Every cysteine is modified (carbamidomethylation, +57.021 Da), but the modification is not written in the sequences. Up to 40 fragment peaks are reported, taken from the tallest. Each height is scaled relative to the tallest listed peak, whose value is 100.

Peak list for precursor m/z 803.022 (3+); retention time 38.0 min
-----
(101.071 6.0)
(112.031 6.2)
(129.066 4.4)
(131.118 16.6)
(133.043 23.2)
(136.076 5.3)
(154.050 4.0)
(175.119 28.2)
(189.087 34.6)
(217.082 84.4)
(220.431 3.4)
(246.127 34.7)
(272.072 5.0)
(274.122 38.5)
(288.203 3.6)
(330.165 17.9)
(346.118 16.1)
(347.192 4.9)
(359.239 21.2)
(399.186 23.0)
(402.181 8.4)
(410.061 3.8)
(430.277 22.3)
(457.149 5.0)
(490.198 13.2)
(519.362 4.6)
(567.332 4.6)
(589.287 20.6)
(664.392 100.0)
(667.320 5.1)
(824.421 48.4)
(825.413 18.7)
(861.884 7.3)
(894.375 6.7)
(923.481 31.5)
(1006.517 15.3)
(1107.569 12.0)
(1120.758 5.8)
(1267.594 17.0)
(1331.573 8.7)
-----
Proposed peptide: SEICIQCGQCTM[+15.9949]VCPHAAIR
Reliability: 0.99
Modifications: oxidation on M12; Backbone bonds with an ion: 11 of 19; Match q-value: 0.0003; From protein: Pyruvate ferredoxin/flavodoxin oxidoreductase (TPE_0803, S6A867); Position in protein: 686-705; Neutral mass: 2406.044 Da
Ion assignments: y_1+ = 175.119 | y_2+ = 288.203 | y_3+ = 359.239 | y_4+ = 430.277 | y_5+ = 567.332 | y_6+ = 664.392 | y_7+ = 824.421 | y_8+ = 923.481 | b_2+ = 217.082 | b_3+ = 330.165 | b_4+ = 490.198 | y_10-CH4SO+ = 1107.569 | y_15-NH3++ = 894.375 | a_2+ = 189.087 | internal IC-CO = 246.127 | internal IC = 274.122 | internal QCG = 346.118 | internal CIQ = 402.181 | immonium Q = 101.071 | immonium C(cam) = 133.043

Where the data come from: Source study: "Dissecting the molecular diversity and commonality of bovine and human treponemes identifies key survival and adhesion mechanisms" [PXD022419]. Recorded for this sample: organism: Treponema pedis; material: cell pellet. For digestion, trypsin was used. Acquisition instrument: Q Exactive.